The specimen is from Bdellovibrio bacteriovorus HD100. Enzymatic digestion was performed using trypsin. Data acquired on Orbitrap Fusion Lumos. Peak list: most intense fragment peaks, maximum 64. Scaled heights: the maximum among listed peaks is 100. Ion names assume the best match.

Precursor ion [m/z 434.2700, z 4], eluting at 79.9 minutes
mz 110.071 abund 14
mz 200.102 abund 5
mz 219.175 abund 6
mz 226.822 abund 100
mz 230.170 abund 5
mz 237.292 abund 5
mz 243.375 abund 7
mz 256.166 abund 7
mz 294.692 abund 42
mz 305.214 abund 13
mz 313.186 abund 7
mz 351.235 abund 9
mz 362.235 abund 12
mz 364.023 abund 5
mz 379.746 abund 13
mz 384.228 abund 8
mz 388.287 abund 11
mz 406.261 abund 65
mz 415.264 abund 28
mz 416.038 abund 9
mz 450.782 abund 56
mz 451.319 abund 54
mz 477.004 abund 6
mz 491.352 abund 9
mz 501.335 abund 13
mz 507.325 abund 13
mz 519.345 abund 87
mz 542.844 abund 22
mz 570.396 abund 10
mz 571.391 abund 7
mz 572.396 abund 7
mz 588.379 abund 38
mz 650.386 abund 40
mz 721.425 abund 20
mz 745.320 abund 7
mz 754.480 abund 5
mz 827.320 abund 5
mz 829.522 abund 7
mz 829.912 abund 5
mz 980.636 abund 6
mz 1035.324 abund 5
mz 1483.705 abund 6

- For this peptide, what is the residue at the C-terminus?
  Lysine (K).

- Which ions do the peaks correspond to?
  451.32 y(1) +K(+304.21), 588.38 y(2) +H, 294.69 y(2)²⁺, 351.24 y(3)²⁺ +L, 379.75 y(4)²⁺ +G, 829.52 y(5) +A, 415.26 y(5)²⁺, 450.78 y(6)²⁺ +A, 507.33 y(7)²⁺ +I, 542.84 y(8)²⁺ +A, 362.24 y(8)³⁺, 406.26 b(1) +(+304.21)-T, 519.35 b(2) +L, 650.39 b(3) +M, 721.43 b(4) +A, 501.34 b(2)-H2O, 491.35 a(2), 200.10 AAG internal, 256.17 AIA internal, 313.19 IAAG internal, 110.07 H immonium, 305.21 tag ion

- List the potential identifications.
  (+304.21)-TLMAIAAGLHK(+304.21) 99%

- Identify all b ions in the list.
  b1, b2, b3 and b4.